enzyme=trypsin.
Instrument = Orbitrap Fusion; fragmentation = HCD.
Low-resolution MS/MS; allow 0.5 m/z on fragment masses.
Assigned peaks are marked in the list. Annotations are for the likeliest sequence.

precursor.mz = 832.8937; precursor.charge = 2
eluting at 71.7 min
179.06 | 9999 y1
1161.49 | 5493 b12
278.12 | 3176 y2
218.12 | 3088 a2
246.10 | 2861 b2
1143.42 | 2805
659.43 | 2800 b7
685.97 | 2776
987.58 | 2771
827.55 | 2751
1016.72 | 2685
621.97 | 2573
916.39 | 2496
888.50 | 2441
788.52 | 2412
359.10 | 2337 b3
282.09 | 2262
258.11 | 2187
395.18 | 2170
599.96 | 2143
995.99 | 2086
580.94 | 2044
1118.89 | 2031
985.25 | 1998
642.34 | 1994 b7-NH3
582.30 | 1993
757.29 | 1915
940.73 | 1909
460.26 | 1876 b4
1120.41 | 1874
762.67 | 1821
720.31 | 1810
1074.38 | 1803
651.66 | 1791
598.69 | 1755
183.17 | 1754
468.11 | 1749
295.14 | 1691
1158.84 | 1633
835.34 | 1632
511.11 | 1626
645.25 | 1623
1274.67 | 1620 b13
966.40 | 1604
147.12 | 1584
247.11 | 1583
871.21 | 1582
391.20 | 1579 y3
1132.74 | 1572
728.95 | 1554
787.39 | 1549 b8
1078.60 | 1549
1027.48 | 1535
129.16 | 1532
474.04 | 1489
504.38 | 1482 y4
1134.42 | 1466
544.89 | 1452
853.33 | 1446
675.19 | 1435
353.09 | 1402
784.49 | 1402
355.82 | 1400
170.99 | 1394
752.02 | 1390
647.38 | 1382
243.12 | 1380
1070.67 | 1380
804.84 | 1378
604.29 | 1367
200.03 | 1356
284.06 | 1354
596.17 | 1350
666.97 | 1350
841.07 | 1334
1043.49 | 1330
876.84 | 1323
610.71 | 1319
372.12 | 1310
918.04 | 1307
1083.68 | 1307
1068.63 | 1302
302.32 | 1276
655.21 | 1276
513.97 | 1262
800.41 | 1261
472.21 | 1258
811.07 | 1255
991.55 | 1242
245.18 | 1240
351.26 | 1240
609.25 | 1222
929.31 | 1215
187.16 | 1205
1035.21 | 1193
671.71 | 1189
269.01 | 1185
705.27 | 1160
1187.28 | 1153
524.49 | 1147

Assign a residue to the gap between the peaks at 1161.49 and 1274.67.
It works out to 113.18, which fits leucine or isoleucine (L/I) (residue mass 113.08).

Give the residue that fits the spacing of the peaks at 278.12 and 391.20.
The distance between the peaks is 113.08, which fits the residue mass of leucine or isoleucine (L/I), 113.08.

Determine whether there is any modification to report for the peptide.
Yes, namely carbamidomethylation on C16.

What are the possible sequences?
- NMITGAAQMDGAILVC(cam): confident, 99%